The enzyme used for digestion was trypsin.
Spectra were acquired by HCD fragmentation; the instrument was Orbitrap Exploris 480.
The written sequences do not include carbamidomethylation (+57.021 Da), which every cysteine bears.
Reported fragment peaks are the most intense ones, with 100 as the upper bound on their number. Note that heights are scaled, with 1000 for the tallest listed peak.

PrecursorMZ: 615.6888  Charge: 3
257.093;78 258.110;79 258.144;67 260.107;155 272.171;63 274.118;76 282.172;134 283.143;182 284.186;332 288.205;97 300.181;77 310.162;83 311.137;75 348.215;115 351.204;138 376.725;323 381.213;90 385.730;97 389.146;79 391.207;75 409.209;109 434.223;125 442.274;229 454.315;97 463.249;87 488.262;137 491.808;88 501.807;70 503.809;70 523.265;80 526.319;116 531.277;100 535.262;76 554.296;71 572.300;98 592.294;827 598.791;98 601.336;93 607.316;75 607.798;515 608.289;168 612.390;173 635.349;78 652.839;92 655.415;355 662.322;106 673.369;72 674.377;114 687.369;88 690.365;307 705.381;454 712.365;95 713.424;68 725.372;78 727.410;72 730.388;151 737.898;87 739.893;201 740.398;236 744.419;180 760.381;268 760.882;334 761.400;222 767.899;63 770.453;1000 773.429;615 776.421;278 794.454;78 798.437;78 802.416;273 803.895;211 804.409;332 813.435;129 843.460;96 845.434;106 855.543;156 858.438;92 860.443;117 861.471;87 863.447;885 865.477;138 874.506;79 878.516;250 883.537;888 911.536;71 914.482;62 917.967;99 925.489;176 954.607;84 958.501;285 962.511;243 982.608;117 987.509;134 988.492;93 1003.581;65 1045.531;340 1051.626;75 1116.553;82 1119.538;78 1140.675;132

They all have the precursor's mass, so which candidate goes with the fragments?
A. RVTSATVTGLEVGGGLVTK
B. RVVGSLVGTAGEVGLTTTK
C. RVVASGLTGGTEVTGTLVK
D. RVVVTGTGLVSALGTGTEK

Selected: D, RVVVTGTGLVSALGTGTEK.

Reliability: secure, 99%
Peak labels: y4 434.22 | y6 +GT 592.29 | y7 +L 705.38 | y8 +A 776.42 | y9 +S 863.45 | y10 +V 962.51 | b4 454.32 | b6 +TG 612.39 | b7 +T 713.42 | b8 +G 770.45 | b8 2+ 385.73 | b9 +L 883.54 | b9 2+ 442.27 | b10 +V 982.61 | b10 2+ 491.81 | b12 +SA 1140.68 | y2-H2O 258.14 | y7-H2O 687.37 | y9-H2O 845.43 | b7-H2O 2+ 348.22 | b8-H2O 2+ 376.73 | b11-H2O 1051.63 | b11-H2O 2+ 526.32 | a9 855.54 | a10 954.61